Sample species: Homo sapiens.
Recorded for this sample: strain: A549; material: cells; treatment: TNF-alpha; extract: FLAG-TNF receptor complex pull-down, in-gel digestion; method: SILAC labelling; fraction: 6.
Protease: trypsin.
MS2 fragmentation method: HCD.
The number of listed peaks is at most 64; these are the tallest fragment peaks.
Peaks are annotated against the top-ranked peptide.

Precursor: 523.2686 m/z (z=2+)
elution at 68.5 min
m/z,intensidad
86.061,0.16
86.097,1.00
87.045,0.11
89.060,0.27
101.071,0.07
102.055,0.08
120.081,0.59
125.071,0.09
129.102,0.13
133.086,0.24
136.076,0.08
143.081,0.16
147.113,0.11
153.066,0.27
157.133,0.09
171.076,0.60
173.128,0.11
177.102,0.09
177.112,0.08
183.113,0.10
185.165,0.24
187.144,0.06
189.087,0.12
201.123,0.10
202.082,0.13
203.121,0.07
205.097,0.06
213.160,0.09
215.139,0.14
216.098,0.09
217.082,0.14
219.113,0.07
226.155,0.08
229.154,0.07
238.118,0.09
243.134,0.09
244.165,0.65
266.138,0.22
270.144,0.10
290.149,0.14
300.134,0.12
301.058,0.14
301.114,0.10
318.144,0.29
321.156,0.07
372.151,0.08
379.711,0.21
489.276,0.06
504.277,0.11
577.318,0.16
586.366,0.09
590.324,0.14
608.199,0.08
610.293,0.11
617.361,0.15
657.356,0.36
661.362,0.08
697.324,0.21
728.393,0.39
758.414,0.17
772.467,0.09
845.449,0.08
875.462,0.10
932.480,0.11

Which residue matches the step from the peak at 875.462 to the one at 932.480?
The gap comes to 57.018. The residue that fits is glycine (G), residue mass 57.021.

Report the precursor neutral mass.
In daltons, 1044.523, from (m/z − 1.00728) × 2.

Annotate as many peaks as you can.
147.113 → y1
244.165 → y2
657.356 → y6
728.393 → y7
875.462 → y8
932.480 → y9
171.076 → b2
318.144 → b3
129.102 → y1-H2O
226.155 → y2-H2O
153.066 → b2-H2O
300.134 → b3-H2O
86.061 → a1
143.081 → a2
290.149 → a3
177.102 → internal-GF-CO
205.097 → internal-GF
219.113 → internal-FA
301.114 → internal-GDQ
372.151 → internal-AGDQ
86.097 → immonium L/I
101.071 → immonium Q
120.081 → immonium F

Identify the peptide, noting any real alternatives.
* (ac)-AGFAGDQIPK | 99%

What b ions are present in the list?
b2 and b3.